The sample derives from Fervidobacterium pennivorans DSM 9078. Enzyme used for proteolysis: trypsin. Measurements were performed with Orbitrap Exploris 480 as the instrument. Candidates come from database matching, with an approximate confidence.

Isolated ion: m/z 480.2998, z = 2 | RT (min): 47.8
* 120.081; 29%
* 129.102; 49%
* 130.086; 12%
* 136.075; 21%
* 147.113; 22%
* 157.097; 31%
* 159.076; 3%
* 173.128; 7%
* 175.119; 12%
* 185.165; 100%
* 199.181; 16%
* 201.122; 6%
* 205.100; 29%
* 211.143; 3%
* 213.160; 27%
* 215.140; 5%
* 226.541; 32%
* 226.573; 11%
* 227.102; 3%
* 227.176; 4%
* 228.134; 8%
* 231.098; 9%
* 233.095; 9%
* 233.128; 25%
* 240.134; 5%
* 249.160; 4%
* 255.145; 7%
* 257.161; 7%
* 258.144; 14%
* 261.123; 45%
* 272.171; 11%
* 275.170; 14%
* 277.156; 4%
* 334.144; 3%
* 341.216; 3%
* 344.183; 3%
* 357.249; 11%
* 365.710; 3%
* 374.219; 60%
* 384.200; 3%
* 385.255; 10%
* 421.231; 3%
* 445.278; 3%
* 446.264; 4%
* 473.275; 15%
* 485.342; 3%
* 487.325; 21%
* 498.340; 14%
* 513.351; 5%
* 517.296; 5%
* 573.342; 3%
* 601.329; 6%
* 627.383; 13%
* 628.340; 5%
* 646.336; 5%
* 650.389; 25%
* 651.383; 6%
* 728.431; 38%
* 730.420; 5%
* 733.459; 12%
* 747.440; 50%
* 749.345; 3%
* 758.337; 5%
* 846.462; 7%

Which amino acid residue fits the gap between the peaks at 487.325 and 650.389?
It works out to 163.064, which fits tyrosine (Y) (residue mass 163.063).

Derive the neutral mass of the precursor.
Neutral mass = 2 × (m/z − 1.00728) = 958.585 Da.

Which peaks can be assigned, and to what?
147.113  y1
275.170  y2
487.325  y4
650.389  y5
747.440  y6
374.219  y6 2+
213.160  b2
473.275  b4
129.102  y1-H2O
130.086  y1-NH3
257.161  y2-H2O
258.144  y2-NH3
730.420  y6-NH3
365.710  y6-NH3 2+
185.165  a2
445.278  a4
228.134  int VQ
233.128  int PY-CO
249.160  int YI-CO
261.123  int PY
277.156  int YI
341.216  int IVQ
136.075  immonium Y

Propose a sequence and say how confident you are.
IVPYIVQK
How sure: almost certain